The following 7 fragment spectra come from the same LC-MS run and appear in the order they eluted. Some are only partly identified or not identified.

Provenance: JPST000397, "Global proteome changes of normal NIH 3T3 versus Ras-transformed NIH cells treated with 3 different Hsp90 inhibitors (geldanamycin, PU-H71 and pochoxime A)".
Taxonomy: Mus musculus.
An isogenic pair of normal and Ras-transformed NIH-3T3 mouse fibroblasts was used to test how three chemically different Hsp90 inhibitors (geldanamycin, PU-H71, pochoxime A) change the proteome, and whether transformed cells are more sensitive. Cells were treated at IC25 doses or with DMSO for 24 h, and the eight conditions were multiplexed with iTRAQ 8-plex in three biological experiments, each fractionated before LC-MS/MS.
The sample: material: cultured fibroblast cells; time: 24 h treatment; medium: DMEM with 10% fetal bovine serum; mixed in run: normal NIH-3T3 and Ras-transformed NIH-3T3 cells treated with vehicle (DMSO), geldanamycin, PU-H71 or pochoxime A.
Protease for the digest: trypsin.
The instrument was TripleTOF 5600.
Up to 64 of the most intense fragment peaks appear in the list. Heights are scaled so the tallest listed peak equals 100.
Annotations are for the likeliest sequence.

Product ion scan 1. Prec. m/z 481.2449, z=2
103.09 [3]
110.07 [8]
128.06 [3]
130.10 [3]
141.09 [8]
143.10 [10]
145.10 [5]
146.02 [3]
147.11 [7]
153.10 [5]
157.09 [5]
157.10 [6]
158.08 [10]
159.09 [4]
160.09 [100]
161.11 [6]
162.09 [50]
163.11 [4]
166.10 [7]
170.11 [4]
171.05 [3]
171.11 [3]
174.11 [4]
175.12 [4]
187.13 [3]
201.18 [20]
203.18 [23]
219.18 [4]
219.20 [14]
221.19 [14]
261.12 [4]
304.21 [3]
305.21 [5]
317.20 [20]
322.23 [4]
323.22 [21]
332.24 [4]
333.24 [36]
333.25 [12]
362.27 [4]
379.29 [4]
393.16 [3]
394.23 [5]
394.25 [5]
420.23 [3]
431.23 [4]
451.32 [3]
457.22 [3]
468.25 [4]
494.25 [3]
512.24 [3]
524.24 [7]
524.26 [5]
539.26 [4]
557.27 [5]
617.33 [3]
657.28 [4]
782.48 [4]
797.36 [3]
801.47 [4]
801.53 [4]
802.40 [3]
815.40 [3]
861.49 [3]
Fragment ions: nothing assigned
Interpretation: no confident match
Precursor neutral mass: 960.475 Da

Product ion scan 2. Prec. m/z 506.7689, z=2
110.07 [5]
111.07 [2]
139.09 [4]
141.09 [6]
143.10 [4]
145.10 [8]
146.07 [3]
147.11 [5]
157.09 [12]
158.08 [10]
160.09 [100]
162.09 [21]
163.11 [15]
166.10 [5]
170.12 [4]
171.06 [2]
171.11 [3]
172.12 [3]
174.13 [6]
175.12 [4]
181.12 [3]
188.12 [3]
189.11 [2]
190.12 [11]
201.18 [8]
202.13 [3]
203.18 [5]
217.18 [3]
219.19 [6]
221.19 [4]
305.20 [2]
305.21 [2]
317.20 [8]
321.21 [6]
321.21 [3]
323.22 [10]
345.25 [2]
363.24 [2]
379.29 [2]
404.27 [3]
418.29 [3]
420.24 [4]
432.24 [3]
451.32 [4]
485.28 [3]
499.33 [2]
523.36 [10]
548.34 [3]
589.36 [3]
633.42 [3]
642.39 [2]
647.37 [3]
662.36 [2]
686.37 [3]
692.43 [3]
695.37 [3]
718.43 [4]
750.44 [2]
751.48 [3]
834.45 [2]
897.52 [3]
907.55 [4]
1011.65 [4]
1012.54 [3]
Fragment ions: nothing assigned
Interpretation: no peptide assigned
Precursor neutral mass: 1011.523 Da

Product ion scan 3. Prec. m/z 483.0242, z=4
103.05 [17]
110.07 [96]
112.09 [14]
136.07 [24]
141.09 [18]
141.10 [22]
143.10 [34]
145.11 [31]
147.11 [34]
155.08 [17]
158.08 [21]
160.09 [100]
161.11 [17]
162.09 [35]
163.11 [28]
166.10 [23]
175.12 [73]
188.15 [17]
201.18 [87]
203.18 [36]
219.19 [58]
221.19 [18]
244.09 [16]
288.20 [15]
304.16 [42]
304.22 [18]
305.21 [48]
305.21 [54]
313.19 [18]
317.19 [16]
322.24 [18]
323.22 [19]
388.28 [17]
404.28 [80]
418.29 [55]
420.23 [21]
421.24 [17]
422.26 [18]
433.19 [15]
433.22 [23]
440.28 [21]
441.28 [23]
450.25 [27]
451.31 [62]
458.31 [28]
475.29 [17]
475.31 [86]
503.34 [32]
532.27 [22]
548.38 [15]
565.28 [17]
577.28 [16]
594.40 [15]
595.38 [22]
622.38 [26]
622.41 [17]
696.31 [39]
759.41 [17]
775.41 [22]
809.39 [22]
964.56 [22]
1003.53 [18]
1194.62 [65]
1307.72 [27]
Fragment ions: {"175.12": "y1+", "1307.72": "y8+", "418.29": "b1+", "475.31": "b2+", "622.38": "b3+", "1194.62": "b8+", "112.09": "R-NH3 immonium", "305.21": "cleaved tag"}
Interpretation: (itraq8)-IGFEISENQK(itraq8)R - 25%
Precursor neutral mass: 1928.068 Da

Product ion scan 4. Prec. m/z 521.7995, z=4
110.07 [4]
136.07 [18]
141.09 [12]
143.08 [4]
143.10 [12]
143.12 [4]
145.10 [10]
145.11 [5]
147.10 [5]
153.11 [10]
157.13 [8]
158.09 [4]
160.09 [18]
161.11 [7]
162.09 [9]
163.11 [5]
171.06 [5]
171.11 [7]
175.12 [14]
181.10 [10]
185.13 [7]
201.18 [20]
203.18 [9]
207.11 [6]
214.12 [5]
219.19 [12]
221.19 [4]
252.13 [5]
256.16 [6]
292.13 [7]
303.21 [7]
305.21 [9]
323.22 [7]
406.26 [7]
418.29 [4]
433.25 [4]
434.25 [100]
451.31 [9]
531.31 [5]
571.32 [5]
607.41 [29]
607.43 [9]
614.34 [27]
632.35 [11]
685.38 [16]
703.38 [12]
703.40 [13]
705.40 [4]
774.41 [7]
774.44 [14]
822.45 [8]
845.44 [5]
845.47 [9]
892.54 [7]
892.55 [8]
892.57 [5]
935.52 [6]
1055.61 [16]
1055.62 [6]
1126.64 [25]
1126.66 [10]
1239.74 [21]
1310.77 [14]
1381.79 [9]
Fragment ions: nothing assigned
Interpretation: no confident match
Precursor neutral mass: 2083.169 Da

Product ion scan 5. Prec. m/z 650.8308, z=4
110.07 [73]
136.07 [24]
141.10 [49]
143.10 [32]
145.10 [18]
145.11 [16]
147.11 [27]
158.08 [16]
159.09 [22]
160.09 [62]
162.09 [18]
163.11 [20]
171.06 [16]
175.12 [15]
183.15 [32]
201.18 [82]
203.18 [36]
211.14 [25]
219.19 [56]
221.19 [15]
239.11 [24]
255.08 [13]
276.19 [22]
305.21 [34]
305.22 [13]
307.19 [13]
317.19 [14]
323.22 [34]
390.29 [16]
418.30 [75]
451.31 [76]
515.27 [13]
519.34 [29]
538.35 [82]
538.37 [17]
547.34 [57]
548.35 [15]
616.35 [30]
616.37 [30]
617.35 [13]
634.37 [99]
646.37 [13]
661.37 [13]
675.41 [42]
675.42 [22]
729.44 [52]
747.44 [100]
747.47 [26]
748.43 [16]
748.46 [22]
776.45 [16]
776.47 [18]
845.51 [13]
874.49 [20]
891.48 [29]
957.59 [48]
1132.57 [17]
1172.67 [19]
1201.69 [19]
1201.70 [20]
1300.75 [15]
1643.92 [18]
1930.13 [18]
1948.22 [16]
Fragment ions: nothing assigned
Interpretation: none found
Precursor neutral mass: 2599.294 Da

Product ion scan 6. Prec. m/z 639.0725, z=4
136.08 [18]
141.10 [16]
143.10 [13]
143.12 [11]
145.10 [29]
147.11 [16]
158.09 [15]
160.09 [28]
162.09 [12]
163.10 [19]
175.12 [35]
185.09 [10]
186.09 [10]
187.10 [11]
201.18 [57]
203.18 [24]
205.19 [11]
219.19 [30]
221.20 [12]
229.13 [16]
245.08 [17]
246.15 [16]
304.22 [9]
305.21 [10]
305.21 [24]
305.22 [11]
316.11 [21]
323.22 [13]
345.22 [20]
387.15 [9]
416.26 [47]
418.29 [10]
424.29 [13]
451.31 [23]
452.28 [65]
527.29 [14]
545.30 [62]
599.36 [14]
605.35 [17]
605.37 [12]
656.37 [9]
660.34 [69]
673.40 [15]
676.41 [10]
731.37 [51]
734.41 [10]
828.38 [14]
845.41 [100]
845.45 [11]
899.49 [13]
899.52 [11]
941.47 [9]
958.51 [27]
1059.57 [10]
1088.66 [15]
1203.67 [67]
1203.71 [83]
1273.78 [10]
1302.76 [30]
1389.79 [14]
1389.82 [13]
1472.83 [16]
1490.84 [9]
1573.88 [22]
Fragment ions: nothing assigned
Interpretation: not identified
Precursor neutral mass: 2552.261 Da

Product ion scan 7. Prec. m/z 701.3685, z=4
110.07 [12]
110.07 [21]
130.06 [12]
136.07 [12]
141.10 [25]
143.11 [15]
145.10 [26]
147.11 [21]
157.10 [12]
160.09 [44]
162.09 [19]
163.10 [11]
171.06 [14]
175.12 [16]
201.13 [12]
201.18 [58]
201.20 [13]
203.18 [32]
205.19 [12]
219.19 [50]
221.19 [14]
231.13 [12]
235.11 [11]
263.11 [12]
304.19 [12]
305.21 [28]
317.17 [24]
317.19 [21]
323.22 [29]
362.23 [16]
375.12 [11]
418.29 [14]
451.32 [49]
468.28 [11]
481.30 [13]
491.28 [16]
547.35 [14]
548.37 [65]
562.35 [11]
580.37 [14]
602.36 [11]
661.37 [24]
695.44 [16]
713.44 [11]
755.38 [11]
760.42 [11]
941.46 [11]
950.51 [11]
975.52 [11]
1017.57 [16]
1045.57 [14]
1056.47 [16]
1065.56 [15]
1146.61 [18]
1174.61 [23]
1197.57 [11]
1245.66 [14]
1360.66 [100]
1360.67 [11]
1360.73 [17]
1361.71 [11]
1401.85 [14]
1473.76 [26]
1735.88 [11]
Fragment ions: {"451.32": "y1+", "548.37": "y2+", "695.44": "y3+", "1045.57": "b7+", "1174.61": "b8+", "1245.66": "b9+", "1360.67": "b10+", "1473.76": "b11+", "1735.88": "b13+", "305.21": "cleaved tag"}
Interpretation: (itraq8)-SRPQTGNEADLFDSGDIFPK(itraq8) - 90%
Theoretical neutral mass: 2801.4445 Da; Precursor neutral mass: 2801.445 Da; Residues the ladder does not order: S1-N7, F12-D13, S14-I17